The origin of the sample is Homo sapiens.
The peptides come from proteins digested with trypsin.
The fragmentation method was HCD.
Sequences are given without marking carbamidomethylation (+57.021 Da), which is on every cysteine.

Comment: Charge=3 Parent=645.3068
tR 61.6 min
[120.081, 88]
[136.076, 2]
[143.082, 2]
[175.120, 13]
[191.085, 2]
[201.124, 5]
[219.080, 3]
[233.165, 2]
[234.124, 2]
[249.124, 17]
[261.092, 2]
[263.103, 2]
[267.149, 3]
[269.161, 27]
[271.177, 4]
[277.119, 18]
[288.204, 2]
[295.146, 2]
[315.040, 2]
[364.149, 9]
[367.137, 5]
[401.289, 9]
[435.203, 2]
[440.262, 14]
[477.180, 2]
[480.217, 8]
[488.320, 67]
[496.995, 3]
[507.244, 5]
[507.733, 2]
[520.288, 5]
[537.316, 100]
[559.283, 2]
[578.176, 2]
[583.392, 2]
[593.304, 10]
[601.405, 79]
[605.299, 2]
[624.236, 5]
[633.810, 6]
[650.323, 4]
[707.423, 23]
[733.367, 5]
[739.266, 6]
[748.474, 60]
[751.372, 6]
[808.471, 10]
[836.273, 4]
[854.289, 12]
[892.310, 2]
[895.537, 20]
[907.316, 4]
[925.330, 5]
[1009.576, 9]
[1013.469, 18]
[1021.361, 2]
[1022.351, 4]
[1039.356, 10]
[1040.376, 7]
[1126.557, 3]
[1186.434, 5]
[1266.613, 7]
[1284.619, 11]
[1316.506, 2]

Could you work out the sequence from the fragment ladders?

The 3+ precursor ion, m/z 645.3068, has neutral mass 1932.899 Da.

Reading the y ions from the C-terminus, with water plus a proton (19.018) as the start:
y1 175.120: +156.102 = R
y2 288.204: +113.084 = L/I
y3 401.289: +113.085 = L/I
y4 488.320: +87.031 = S
y5 601.405: +113.085 = L/I
y6 748.474: +147.069 = F
y7 895.537: +147.063 = F
Final y -> MH+: 1038.37 = residues left unassigned

From a start of one proton (1.007), the b ions read from the N-terminal end:
b2 277.119: +276.112 = possibly E + F (order not shown)
b3 364.149: +87.030 = S
b5 624.236: +260.087 = possibly E + M (order not shown)
b6 739.266: +115.030 = D
b7 854.289: +115.023 = D
b8 925.330: +71.041 = A
b10 1186.434: +261.104 = possibly F + N (order not shown)

The complement of y 895.537 lies 114.05 from b 925.330: N

These steps get as far as <276.112>S<260.087>DDANFFLSLLR, leaving the gaps open. Each L may be isoleucine.

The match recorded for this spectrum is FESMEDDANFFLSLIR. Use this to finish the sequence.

Gap 276.112 -> FE (276.111)
Gap 260.087 -> ME (260.083)
Its calculated mass is 1932.893 Da, and the precursor gives 1932.899.

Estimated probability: 99%
Fragment ions:
120.081  imm(F)
175.120  y1
191.085  internal SM-CO
201.124  internal LS
219.080  internal SM
249.124  a2
261.092  internal ME
267.149  internal FF-CO
271.177  y2-NH3
277.119  b2
288.204  y2
295.146  internal FF
364.149  b3
401.289  y3
477.180  b4-H2O
488.320  y4
583.392  y5-H2O
601.405  y5
624.236  b5
739.266  b6
748.474  y6
836.273  b7-H2O
854.289  b7
895.537  y7
907.316  b8-H2O
925.330  b8
1021.361  b9-H2O
1022.351  b9-NH3
1186.434  b10